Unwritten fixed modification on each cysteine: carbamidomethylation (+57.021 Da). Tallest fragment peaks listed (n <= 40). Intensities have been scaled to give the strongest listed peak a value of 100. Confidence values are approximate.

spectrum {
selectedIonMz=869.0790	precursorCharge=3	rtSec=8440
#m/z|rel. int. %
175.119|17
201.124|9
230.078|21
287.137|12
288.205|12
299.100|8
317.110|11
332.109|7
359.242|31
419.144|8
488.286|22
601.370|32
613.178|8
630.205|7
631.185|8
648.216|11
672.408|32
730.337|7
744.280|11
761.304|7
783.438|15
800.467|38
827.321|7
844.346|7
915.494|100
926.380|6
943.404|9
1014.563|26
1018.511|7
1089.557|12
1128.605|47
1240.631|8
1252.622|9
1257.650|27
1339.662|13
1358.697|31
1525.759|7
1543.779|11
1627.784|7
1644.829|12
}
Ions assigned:
ion	m/z
y1	175.119
y2	288.205
y3	359.242
y4	488.286
y5	601.370
y6	672.408
y7	800.467
y8	915.494
y9	1014.563
y10	1128.605
y11	1257.650
y12	1358.697
y14	1543.779
y15	1644.829
b2	230.078
b3	317.110
b6	648.216
b7	761.304
y7-NH3	783.438
y11-NH3	1240.631
y14-H2O	1525.759
b3-H2O	299.100
b6-H2O	630.205
b6-NH3	631.185
b7-NH3	744.280
b9-H2O	943.404
int. TV	201.124
int. TGQ	287.137
int. SED	332.109
int. SSED	419.144
Matches: {"DNSSEDITVTGQTENVDQALEALR": "99%"}
Modified residues: none | Calculated monoisotopic mass: 2604.2151 Da | Explained intensity: 88% | Backbone bonds with an ion: 18 of 23 | Source protein: K Homology domain-containing protein (vgln-1, Q17832) | Residues: 966-989 | Species: Caenorhabditis elegans | Residues whose order the peaks leave open: D1-N2, S4-D6, T8-V9, G11-Q12

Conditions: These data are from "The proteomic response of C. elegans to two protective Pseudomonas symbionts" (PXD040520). Sample from Caenorhabditis elegans. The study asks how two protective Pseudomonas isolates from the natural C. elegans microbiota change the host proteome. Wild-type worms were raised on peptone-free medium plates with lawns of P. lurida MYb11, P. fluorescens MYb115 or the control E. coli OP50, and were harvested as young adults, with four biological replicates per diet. The sample: material: whole body; genotype: wild type; treatment: Pseudomonas lurida MYb11; time: 12 h post L4 (young adult); medium: peptone-free medium plates. Proteins were digested with trypsin. How were the spectra acquired? On Orbitrap Fusion Lumos, using HCD.